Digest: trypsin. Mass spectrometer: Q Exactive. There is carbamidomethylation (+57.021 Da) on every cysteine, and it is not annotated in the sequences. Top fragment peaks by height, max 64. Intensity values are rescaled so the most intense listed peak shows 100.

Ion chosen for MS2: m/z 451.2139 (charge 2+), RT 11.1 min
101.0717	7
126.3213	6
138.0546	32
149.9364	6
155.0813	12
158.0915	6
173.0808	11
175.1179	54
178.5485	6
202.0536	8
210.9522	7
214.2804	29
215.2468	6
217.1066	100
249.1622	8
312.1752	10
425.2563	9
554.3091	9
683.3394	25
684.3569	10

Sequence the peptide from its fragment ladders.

A neutral mass of 900.413 Da follows from the precursor at m/z 451.2139 with charge 2+.

Take water plus a proton (19.018) as the start and read the y series from the C-terminus:
y1 175.1179: +156.1001 = R
y2 312.1752: +137.0573 = H
y3 425.2563: +113.0811 = L/I
y4 554.3091: +129.0528 = E
y5 683.3394: +129.0303 = E
Remaining mass between the last y ion and MH+: 218.08 = a gap consistent with A + M(+15.99), or M + S

Partial sequence: (218.08 Da)EELHR. L stands for leucine or isoleucine, which have the same mass.

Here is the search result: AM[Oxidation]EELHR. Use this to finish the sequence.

218.08: AM[Oxidation], 218.073 by calculation
Whole peptide: calculated 900.412 Da, measured 900.413.

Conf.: very strong
Assigned peaks: 175.1179 is y1, 312.1752 is y2, 425.2563 is y3, 554.3091 is y4, 683.3394 is y5, 158.0915 is y1-NH3, 155.0813 is b2-CH4SO